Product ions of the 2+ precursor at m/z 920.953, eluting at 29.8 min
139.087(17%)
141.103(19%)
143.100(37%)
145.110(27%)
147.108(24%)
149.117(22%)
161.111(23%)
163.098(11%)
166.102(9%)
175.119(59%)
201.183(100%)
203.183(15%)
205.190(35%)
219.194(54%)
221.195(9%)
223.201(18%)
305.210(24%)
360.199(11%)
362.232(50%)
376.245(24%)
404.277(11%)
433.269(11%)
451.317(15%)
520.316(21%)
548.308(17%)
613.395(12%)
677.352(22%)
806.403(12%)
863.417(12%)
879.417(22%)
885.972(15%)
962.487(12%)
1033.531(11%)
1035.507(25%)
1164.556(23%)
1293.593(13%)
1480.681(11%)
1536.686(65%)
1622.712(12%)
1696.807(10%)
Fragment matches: 175.119 [y1] | 360.199 [y3] | 879.417 [y8] | 1035.507 [y10] | 1293.593 [y12] | 362.232 [b1] | 548.308 [b2] | 677.352 [b3] | 806.403 [b4] | 863.417 [b5] | 962.487 [b6] | 1033.531 [b7] | 1164.556 [b8] | 520.316 [a2] | 305.210 [cleaved tag]
Peptide matches: {"[+304.2054]-GWEEGVAMMSVGQR": "99%"}
Monoisotopic mass: 1839.8914 Da
Share of listed intensity explained: 36%
Cleavages seen: 10 of 13
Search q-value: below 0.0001
Protein match: peptidylprolyl isomerase (A0A3Q1FX87)
Protein positions: 89-102

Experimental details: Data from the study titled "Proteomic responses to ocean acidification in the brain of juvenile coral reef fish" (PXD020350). The sample material stems from Acanthochromis polyacanthus. Recorded for this sample: material: whole brain; time: juvenile, 5 weeks old; extract: protein, tryptic peptides, SCX fractionated; mixed channels: control and elevated CO2 (short-term, long-term, inter-generational) for sensitive and tolerant parental phenotypes. Proteins were subjected to digestion with trypsin. The measurements were made on Q Exactive HF.